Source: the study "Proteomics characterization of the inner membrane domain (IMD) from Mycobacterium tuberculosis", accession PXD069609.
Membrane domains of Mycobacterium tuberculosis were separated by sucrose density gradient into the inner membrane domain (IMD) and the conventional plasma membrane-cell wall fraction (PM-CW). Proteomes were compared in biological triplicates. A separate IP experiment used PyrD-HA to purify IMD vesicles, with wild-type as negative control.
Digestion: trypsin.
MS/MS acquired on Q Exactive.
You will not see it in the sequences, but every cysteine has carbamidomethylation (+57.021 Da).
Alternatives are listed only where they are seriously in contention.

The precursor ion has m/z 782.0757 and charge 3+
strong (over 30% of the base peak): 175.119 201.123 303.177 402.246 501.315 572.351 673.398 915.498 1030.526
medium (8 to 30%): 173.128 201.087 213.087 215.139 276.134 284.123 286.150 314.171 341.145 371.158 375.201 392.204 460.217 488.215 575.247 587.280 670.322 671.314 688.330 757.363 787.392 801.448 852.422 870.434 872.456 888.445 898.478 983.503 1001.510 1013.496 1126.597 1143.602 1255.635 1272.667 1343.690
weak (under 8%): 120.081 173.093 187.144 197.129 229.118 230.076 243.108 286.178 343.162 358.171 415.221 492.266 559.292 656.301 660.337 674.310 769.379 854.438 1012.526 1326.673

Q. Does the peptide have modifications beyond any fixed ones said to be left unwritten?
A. None to report.

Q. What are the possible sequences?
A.
- ISPDAGFVTLAEIDNQTAVVQR - 99%

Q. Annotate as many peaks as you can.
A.
175.119 → y1
303.177 → y2
402.246 → y3
501.315 → y4
572.351 → y5
673.398 → y6
915.498 → y8
1030.526 → y9
1143.602 → y10
1343.690 → y12
201.123 → b2
688.330 → b7
787.392 → b8
888.445 → b9
286.150 → y2-NH3
898.478 → y8-NH3
1013.496 → y9-NH3
1255.635 → y11-NH3
1326.673 → y12-NH3
670.322 → b7-H2O
870.434 → b9-H2O
173.128 → a2
660.337 → a7
173.093 → internal-TA
187.144 → internal-TL-CO
197.129 → internal-TL-H2O
201.087 → internal-AE
213.087 → internal-PD
215.139 → internal-TL
229.118 → internal-ID
230.076 → internal-DN
243.108 → internal-NQ
276.134 → internal-AGF
284.123 → internal-PDA
286.178 → internal-TLA
314.171 → internal-LAE
341.145 → internal-PDAG
343.162 → internal-IDN
371.158 → internal-SPDA
375.201 → internal-AGFV
415.221 → internal-TLAE
488.215 → internal-PDAGF
587.280 → internal-PDAGFV
120.081 → F immonium
671.314 → b7-H2O iso1